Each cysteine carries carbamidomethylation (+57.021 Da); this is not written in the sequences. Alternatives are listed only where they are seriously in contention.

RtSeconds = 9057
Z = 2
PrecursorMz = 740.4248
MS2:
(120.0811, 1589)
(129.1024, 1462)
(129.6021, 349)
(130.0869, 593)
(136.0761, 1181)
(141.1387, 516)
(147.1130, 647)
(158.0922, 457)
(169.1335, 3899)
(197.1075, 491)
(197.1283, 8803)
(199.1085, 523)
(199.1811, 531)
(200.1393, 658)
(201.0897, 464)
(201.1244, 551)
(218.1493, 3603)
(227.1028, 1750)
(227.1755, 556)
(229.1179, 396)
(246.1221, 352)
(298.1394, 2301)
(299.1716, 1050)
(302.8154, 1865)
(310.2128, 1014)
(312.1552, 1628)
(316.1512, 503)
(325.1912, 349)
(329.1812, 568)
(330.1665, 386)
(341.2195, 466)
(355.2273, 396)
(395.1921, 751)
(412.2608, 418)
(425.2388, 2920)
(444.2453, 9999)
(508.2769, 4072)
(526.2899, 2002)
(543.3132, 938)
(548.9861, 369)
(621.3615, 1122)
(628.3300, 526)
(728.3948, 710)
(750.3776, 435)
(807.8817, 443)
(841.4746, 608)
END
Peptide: [Delta:H(2)C(2)]-LGIDTLINAVPEAK - 90%
Modified residues: an acetaldehyde adduct on the N-terminus
Monoisotopic mass: 1478.8344 Da
Share of listed intensity explained: 80%
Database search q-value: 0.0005
Species: Proteus mirabilis
Measured neutral mass: 1478.835 Da
Order not shown by the fragments: L1-G2, N8-A9, P11-E12
Ions assigned: 444.2453 (y4), 197.1283 (b2), 508.2769 (b5-H2O), 169.1335 (a2), 218.1493 (y2), 425.2388 (b4), 298.1394 (int PEA), 526.2899 (b5), 227.1028 (int PE), 129.1024 (y1-H2O), 621.3615 (b6-H2O), 299.1716 (int INA), 310.2128 (b3), 543.3132 (y5), 728.3948 (y7), 200.1393 (y2-H2O), 147.1130 (y1), 841.4746 (y8), 130.0869 (y1-NH3), 329.1812 (y3-H2O), 227.1755 (int LI), 201.1244 (y2-NH3), 199.1811 (int LI-CO), 199.1085 (int PE-CO), 341.2195 (int LIN), 229.1179 (int ID), 330.1665 (y3-NH3)

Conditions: The study covers Candida albicans and Proteus mirabilis HI4320. Pellets were bead-beaten in SDS lysis buffer; supernatants were concentrated on C4 SPE. Proteins were reduced, alkylated, acetone-precipitated and digested with trypsin/LysC. Nano-LC on a 50 cm C18 column, positive ESI, Q Exactive HF data-dependent Top15 HCD, label-free. Proteins were digested with trypsin. Acquisition was done on Q Exactive HF.